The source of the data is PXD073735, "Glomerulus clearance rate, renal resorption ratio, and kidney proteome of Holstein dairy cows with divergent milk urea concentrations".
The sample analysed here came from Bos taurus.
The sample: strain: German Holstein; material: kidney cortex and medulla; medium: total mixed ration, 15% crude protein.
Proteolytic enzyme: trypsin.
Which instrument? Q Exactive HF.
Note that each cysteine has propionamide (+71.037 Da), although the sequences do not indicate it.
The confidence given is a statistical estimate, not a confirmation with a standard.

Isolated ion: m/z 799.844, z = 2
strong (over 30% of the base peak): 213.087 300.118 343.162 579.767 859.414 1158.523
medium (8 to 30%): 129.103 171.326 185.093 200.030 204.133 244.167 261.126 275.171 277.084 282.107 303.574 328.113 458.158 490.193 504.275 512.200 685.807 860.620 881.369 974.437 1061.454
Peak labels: 204.133 = y2 +GK | 275.171 = y3 +A | 504.275 = y5 +TQ | 859.414 = y8 +PEE | 974.437 = y9 +D | 1158.523 = y11 +PS | 579.767 = y11^2+ | 685.807 = y13^2+ +PD | 129.103 = y1-18 | 185.093 = internal PS | 213.087 = internal DP | 282.107 = internal DPS-18 | 300.118 = internal DPS | 328.113 = internal DPD | 512.200 = internal PDPSD
Sequences that fit:
1) (ac)-ADPDPSDPEETQAGK (confident)
Formula: C65H99N17O30 | Monoisotopic mass: 1597.6744 Da | Intensity explained: 73% | Source protein: NAD-dependent protein deacetylase sirtuin-2 (SIRT2, F6QK60) | Location: 69-83 | Protein's organism: Bos taurus | Order not fixed by the main ion series: A1-D2, P3-D4, P5-S6, P8-E10, T11-Q12, G14-K15